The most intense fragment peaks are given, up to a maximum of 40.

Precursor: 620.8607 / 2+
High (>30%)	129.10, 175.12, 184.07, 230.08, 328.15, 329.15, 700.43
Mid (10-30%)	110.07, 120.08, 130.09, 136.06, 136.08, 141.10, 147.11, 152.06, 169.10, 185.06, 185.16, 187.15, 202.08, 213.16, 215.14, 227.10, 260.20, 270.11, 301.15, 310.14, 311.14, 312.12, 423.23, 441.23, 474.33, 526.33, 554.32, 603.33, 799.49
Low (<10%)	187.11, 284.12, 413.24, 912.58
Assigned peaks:
m/z 147.11: y1 +K
m/z 260.20: y2 +L
m/z 474.33: y4 +TL
m/z 700.43: y6 +PE
m/z 799.49: y7 +V
m/z 912.58: y8 +L
m/z 230.08: b2 +ND
m/z 329.15: b3 +V
m/z 129.10: y1-H2O
m/z 130.09: y1-NH3
m/z 311.14: b3-H2O
m/z 312.12: b3-NH3
m/z 202.08: a2
m/z 301.15: a3
m/z 185.16: internal-VL-CO
m/z 187.15: internal-TL-CO
m/z 213.16: internal-VL
m/z 215.14: internal-TL
m/z 227.10: internal-PE
m/z 310.14: internal-PET-H2O
m/z 328.15: internal-PET
m/z 441.23: internal-PETL
m/z 554.32: internal-PETLL
Peptide: NDVLVPETLLK - very strong
Mods: none
Chemical formula: C56H97N13O18
Theoretical neutral mass: 1239.7075 Da
Explained intensity: 68%
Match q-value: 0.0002
From protein: Large ribosomal subunit protein uL30 (rpl-7, Q7SBD5)
Protein positions: 9-19
Order taken from the database: N1-D2, P6-E7, T8-L9

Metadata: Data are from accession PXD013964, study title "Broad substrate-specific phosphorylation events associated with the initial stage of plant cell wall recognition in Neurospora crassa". The origin of the sample is Neurospora crassa. Recorded for this sample: strain: FGSC 2489; genotype: wild type; medium: Vogel's salts, pre-grown on 2% sucrose; treatment: glucomannodextrins; dose: 2 mM; time: 2 minute; extract: IMAC phosphopeptide enrichment. The protease here was trypsin. MS instrument: Q Exactive.